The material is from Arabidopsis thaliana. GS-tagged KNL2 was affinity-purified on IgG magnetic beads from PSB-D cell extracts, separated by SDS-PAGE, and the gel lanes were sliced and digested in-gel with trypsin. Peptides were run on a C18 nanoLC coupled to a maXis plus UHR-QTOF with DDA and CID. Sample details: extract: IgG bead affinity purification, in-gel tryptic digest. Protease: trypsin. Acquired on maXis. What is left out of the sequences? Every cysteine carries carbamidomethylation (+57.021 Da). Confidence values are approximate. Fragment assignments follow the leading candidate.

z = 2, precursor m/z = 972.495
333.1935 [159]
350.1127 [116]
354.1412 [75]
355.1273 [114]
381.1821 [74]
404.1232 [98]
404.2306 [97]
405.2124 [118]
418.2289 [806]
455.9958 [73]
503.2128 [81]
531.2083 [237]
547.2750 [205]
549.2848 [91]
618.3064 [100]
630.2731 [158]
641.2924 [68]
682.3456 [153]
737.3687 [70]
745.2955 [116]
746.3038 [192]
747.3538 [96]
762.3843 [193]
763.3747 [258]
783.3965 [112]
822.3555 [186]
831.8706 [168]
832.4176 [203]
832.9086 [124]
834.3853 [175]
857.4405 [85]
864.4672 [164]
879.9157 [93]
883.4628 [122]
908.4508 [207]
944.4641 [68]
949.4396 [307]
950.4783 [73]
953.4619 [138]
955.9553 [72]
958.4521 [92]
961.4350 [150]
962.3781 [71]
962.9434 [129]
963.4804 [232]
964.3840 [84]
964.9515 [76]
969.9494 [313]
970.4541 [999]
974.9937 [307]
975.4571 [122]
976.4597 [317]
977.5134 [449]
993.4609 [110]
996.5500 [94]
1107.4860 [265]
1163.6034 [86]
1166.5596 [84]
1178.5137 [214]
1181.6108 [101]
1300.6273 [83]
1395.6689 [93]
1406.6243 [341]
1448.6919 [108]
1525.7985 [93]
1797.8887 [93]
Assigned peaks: y2+ = 333.1935 | y3+ = 404.2306 | y7+ = 763.3747 | y9+ = 949.4396 | y14+ = 1448.6919 | y18++ = 908.4508 | b7+ = 682.3456 | b8+ = 783.3965 | b12+ = 1181.6108 | b18+ = 1797.8887 | b9-H2O+ = 864.4672 | b12-H2O+ = 1163.6034 | b16-NH3++ = 762.3843 | p-H2O++ = 963.4804
Sequence: KGPNVADTVIGEGNTSAWK
Est. probability: 99%
Mods: none; Explained intensity: 20%; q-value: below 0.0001; Neutral mass: 1942.975 Da